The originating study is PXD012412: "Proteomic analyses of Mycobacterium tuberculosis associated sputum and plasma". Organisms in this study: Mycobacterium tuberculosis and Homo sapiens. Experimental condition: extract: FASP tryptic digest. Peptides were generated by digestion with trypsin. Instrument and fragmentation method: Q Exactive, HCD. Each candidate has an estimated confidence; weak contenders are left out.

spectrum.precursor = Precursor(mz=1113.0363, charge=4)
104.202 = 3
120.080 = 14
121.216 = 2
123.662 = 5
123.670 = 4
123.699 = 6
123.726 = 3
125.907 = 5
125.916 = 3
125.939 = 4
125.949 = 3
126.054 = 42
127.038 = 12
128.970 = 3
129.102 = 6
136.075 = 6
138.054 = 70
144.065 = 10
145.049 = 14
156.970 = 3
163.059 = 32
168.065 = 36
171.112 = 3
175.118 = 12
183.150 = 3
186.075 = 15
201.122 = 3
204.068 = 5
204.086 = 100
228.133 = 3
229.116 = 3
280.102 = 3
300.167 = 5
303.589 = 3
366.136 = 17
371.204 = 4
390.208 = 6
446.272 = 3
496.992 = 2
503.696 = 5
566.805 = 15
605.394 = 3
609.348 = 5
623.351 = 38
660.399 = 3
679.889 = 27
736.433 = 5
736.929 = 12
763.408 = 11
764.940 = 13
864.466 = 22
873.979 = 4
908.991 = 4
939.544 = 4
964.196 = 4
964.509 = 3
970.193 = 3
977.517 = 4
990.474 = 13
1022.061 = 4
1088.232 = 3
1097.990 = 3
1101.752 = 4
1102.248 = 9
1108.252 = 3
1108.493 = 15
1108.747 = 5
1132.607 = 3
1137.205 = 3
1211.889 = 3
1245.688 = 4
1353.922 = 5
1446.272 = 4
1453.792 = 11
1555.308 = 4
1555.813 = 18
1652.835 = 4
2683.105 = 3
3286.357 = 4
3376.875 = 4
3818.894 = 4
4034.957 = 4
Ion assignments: 138.05 [HexNAc fragment], 144.07 [HexNAc fragment], 168.07 [HexNAc-2H2O], 171.11 [internal-LG], 175.12 [y1], 186.08 [HexNAc-H2O], 201.12 [b2], 204.09 [HexNAc], 228.13 [internal-NL], 229.12 [internal-DL], 366.14 [HexHexNAc], 446.27 [y4], 566.81 [b10^2+], 623.35 [b11^2+], 660.40 [y6], 679.89 [b12^2+], 736.43 [b13^2+], 736.93 [b13^2+ isotope], 763.41 [y7], 764.94 [b14^2+], 1022.06 [b19^2+], 1132.61 [b10], 1245.69 [b11], 1453.79 [Y0^2+], 1555.31 [Y1^2+], 1555.81 [Y1^2+ isotope]
Call: LSLHRPALEDLLLGSEAN[Glycan:HexNAc2Hex7]LTCTLTGLR at M+2
Confidence: fairly high
Modified residues: an N-glycan of composition HexNAc2Hex7 on N18; Elemental formula: C184H312N38O85S; Calculated monoisotopic mass: 4446.0980 Da